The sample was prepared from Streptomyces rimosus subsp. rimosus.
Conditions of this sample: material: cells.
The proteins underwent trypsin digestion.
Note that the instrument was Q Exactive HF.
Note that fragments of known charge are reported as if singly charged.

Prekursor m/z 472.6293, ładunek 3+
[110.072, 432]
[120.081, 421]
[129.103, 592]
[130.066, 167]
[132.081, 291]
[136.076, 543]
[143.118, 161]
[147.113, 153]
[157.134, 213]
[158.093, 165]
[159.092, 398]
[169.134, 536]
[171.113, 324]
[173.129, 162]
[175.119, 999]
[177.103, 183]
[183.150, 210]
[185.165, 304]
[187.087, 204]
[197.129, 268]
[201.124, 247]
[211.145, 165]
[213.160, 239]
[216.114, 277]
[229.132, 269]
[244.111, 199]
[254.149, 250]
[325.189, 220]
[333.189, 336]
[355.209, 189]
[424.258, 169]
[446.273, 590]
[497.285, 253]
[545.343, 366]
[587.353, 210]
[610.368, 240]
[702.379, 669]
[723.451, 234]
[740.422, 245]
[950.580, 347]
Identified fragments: y1 147.113, y3 355.209, y5 497.285, y6 610.368, y7 723.451, y10 950.580, b2 171.113, y1-H2O 129.103, y2-NH3 201.124, a2 143.118, internal-GVP 254.149, internal-PVGA 325.189, internal-PVGAV 424.258, H immonium 110.072
Top candidate: LGVPVGAVLLAAHAK
Match confidence: confident
Elemental formula: C66H114N18O16; Calculated mass: 1414.8660 Da; Backbone bonds with an ion: 7 of 14; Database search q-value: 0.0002; Observed mass: 1414.866 Da